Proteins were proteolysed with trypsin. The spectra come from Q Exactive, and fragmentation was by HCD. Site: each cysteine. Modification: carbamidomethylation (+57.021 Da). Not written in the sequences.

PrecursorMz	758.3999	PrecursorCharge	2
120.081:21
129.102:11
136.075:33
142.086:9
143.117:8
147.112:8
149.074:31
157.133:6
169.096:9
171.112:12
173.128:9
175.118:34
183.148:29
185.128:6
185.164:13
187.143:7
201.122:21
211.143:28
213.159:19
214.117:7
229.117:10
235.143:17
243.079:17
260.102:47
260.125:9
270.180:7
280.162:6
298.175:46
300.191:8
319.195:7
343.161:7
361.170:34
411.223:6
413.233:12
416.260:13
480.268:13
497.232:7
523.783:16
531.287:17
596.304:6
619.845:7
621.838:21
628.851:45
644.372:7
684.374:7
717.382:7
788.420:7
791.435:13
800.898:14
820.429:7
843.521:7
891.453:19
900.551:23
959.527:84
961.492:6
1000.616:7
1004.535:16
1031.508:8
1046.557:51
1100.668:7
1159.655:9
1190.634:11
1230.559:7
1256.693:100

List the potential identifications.
MQPLSPAFIDQLR
Match probability: 0.99
Other contenders: none

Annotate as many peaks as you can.
imm(F) 120.081
internal PA 169.096
internal LS-28 173.128
y1 175.118
internal PL-28 183.148
internal LS 201.122
internal PL 211.143
internal ID 229.117
b2-17 243.079
b2 260.102
internal PLS-18 280.162
internal PLS 298.175
y3 416.260
y8^2 480.268
y9^2 523.783
y4 531.287
y11-18^2 619.845
y11^2 628.851
y5 644.372
y6 791.435
y8 959.527
y9 1046.557
y11 1256.693

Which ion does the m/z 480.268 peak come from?
m/z 480.268 represents y8^2, namely the last 8 residues (PAFIDQLR), charge 2+.